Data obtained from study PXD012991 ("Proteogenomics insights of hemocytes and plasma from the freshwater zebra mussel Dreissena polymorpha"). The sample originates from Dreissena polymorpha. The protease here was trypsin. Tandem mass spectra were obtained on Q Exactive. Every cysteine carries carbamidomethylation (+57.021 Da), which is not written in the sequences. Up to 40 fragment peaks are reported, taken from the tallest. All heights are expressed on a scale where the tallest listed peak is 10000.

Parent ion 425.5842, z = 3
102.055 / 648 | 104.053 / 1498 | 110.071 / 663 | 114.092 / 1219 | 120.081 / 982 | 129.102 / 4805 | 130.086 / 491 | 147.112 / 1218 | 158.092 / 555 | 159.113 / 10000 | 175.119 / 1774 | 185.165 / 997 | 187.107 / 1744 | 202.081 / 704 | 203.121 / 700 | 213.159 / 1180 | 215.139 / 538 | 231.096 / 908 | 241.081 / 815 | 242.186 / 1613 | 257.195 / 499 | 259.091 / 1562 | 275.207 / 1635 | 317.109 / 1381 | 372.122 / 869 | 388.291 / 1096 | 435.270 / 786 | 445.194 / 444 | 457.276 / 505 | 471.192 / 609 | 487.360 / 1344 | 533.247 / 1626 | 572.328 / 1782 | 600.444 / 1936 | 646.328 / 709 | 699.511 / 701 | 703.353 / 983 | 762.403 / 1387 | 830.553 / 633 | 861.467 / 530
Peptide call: SVEEMVLVLKK
Assignment confidence: 99%
Modified residues: none
Formula: C57H103N13O17S
Monoisotopic mass: 1273.7316 Da
Cleavages seen: 8 of 10
Measured neutral mass: 1273.731 Da
Assigned peaks:
102.055 / 648 [immonium E] | 104.053 / 1498 [immonium M] | 110.071 / 663 [unassigned] | 114.092 / 1219 [unassigned] | 120.081 / 982 [unassigned] | 129.102 / 4805 [y(1)-H2O] | 130.086 / 491 [y(1)-NH3] | 147.112 / 1218 [y(1)] | 158.092 / 555 [unassigned] | 159.113 / 10000 [a(2)] | 175.119 / 1774 [unassigned] | 185.165 / 997 [VL-CO internal] | 187.107 / 1744 [b(2)] | 202.081 / 704 [unassigned] | 203.121 / 700 [unassigned] | 213.159 / 1180 [VL internal] | 215.139 / 538 [unassigned] | 231.096 / 908 [EE-CO internal] | 241.081 / 815 [EE-H2O internal] | 242.186 / 1613 [LK internal] | 257.195 / 499 [y(2)-H2O] | 259.091 / 1562 [EE internal] | 275.207 / 1635 [y(2)] | 317.109 / 1381 [unassigned] | 372.122 / 869 [unassigned] | 388.291 / 1096 [y(3)] | 435.270 / 786 [unassigned] | 445.194 / 444 [b(4)] | 457.276 / 505 [unassigned] | 471.192 / 609 [unassigned] | 487.360 / 1344 [y(4)] | 533.247 / 1626 [unassigned] | 572.328 / 1782 [unassigned] | 600.444 / 1936 [y(5)] | 646.328 / 709 [unassigned] | 699.511 / 701 [y(6)] | 703.353 / 983 [unassigned] | 762.403 / 1387 [unassigned] | 830.553 / 633 [y(7)] | 861.467 / 530 [unassigned]